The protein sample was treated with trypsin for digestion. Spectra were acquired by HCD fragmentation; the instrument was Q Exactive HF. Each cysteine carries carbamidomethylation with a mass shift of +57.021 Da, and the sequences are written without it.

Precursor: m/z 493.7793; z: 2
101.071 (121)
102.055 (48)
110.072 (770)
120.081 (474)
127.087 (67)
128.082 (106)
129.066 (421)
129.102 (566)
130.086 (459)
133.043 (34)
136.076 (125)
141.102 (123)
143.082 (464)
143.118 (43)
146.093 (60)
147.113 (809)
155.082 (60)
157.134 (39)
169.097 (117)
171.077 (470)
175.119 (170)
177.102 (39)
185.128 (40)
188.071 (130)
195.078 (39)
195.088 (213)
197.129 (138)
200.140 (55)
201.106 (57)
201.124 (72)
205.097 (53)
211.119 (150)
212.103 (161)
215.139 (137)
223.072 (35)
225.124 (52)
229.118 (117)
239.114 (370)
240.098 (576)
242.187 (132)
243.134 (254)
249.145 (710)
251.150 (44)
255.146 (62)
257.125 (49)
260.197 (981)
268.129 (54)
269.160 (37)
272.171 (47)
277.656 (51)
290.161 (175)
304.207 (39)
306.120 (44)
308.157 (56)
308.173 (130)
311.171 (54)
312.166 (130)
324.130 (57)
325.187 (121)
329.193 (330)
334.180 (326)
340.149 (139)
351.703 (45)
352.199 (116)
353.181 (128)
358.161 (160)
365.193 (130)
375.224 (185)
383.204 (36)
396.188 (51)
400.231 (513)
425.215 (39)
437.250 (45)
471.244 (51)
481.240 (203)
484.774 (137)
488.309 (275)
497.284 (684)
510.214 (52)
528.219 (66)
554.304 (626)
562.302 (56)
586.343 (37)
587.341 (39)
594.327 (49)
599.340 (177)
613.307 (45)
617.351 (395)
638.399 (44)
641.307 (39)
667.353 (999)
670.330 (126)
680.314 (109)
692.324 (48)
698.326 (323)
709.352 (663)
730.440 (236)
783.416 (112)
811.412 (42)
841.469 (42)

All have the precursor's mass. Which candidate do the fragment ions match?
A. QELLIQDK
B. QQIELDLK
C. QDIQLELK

B, that is, QQIELDLK.

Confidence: 99%
Interpreted peaks: 101.07 is a1, 102.06 is immonium E, 129.10 is y1-18, 130.09 is y1-17, 147.11 is y1, 239.11 is b2-18, 240.10 is b2-17, 242.19 is y2-18, 257.13 is b2, 260.20 is y2, 340.15 is int(ELD-18), 352.20 is b3-18, 353.18 is b3-17, 358.16 is int(ELD), 375.22 is y3, 471.24 is int(IELD), 481.24 is b4-18, 484.77 is prec-18^2+, 488.31 is y4, 594.33 is b5-18, 599.34 is y5-18, 617.35 is y5, 709.35 is b6-18, 730.44 is y6, 841.47 is y7-17